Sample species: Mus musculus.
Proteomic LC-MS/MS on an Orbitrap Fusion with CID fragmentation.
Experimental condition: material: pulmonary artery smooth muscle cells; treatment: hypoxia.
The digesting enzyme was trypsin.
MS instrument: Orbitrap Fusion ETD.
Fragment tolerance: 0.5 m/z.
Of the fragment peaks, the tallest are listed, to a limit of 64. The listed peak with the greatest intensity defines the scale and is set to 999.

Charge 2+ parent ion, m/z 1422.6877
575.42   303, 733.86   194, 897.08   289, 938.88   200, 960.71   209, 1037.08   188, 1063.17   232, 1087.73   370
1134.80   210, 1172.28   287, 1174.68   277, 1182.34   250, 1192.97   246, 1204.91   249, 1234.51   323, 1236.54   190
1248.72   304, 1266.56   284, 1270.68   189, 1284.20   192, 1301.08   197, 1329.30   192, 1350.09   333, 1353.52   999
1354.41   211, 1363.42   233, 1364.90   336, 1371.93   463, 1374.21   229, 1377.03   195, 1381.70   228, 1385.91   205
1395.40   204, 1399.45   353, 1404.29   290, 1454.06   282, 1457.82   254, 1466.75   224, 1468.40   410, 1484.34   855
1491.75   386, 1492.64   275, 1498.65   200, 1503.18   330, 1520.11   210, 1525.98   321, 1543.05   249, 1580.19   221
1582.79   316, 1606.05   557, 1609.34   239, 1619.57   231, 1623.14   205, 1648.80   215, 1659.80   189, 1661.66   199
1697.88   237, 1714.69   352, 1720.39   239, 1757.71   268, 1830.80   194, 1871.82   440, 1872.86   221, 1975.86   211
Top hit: KFEFIQDESGGDKEFLGNLDNNSLK [90%]
Theoretical neutral mass: 2843.3614 Da; Precursor error: -0.2 ppm; Share of listed intensity explained: 19%; Bonds covered: 5 of 24; Protein: Lactadherin (Mfge8, P21956); Protein positions: 246-270; Neutral mass: 2843.361 Da; Order not shown by the fragments: K1-D12, L16-D20, N21-K25
Explained peaks: y5 575.42, y10 1087.73, y11 1234.51, b12 1353.52, b12 iso1 1354.41, y12 1363.42, y13 1491.75, y13 iso1 1492.64, b15 1757.71